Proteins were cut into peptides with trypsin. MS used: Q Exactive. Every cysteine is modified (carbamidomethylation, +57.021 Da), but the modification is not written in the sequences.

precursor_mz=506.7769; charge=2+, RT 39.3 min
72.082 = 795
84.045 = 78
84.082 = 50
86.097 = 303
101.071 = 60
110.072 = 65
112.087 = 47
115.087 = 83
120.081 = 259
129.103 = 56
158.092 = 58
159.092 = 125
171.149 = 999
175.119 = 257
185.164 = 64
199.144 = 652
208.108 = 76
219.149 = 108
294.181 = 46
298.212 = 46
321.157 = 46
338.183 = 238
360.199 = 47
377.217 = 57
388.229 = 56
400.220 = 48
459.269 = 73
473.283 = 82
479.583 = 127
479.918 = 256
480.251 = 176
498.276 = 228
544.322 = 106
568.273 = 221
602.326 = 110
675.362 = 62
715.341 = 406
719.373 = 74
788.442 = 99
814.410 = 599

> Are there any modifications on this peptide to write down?
None.

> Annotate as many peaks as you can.
171.149 is a2, 72.082 is imm(V), 199.144 is b2, 814.410 is y6, 715.341 is y5, 120.081 is imm(F), 175.119 is y1, 338.183 is y2, 568.273 is y4, 84.045 is imm(E-H2O), 158.092 is y1-NH3, 112.087 is imm(R-NH3), 321.157 is y2-NH3, 298.212 is b3

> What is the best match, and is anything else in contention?
VVVFTEYR (prob. 0.99)

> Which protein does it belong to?
Helicase (FRAAL0248, Q0RU19), residues 608 to 615.

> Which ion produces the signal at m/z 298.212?
mz=298.212; ion=b3; description=the first 3 residues (VVV), charge 1+

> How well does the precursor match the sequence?
Taking 506.7767 as the calculated m/z, the error equals +0.3 ppm.